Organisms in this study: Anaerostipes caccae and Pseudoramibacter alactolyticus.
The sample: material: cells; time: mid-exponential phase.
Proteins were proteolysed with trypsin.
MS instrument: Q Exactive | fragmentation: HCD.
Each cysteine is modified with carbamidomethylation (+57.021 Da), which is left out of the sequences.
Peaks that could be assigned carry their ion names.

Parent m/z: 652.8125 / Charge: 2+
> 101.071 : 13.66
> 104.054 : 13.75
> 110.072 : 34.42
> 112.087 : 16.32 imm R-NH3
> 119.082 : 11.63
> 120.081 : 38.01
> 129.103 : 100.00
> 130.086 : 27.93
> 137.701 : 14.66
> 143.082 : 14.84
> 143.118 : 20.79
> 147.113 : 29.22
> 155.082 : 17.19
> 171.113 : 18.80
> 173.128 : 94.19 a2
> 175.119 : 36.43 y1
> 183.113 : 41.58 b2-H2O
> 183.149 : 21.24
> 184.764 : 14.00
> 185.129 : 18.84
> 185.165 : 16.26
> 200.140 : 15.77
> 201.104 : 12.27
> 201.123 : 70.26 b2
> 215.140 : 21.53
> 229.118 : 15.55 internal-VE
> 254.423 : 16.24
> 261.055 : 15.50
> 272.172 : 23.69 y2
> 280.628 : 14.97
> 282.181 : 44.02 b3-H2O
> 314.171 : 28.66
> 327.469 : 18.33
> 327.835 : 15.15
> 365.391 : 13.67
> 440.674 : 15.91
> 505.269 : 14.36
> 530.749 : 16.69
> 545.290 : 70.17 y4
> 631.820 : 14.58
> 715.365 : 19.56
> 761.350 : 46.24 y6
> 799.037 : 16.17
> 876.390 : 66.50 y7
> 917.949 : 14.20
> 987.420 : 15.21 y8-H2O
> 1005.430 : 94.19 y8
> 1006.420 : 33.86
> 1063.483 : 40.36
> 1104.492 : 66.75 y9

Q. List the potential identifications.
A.
* VTVEDTDLCPR: confident, 99%

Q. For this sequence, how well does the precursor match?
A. The calculated m/z equals 652.8112; accordingly, the error equals +2.0 ppm.

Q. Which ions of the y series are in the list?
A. y1, y2, y4, y6, y7, y8 and y9.